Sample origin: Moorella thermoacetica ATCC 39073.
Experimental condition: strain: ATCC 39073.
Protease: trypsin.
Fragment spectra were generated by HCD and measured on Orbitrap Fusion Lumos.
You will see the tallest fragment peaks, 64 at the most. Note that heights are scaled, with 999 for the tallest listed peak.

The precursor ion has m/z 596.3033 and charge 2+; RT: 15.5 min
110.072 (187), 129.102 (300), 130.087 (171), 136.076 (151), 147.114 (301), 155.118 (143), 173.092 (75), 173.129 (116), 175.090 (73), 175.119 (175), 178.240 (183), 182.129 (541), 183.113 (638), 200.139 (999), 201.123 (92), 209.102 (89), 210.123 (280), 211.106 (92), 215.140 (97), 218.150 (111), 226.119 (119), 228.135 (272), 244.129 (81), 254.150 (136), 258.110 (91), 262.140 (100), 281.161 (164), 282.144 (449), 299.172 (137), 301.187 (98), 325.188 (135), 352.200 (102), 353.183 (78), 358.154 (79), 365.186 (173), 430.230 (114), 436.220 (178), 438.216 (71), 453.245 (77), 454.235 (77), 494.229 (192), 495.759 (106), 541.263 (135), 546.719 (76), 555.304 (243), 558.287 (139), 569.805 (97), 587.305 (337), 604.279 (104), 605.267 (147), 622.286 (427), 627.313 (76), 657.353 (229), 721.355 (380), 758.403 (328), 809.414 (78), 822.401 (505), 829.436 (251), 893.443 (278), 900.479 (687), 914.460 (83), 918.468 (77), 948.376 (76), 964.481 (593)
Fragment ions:
mz,ion
147.114,y1 +K
218.150,y2 +A
365.186,y3 +M[Oxidation]
494.229,y4 +E
622.286,y5 +Q
721.355,y6 +V
822.401,y7 +T
893.443,y8 +A
964.481,y9 +A
228.135,b2 +QV
299.172,b3 +A
129.102,y1-H2O
130.087,y1-NH3
201.123,y2-NH3
301.187,y3-CH4SO
430.230,y4-CH4SO
558.287,y5-CH4SO
604.279,y5-H2O
605.267,y5-NH3
758.403,y7-CH4SO
438.216,y8-H2O++
900.479,y9-CH4SO
210.123,b2-H2O
211.106,b2-NH3
281.161,b3-H2O
282.144,b3-NH3
352.200,b4-H2O
353.183,b4-NH3
453.245,b5-H2O
454.235,b5-NH3
809.414,b8-H2O
200.139,a2
587.305,prec-H2O++
173.092,int. AT
226.119,int. AAT-H2O
244.129,int. AAT
258.110,int. QE
Leading candidate: QVAATVQEM[Oxidation]AK
P(correct): 90%
Chemical formula: C49H86N14O18S | Error: -3.8 ppm | Intensity explained: 66% | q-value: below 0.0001 | Observed mass: 1190.592 Da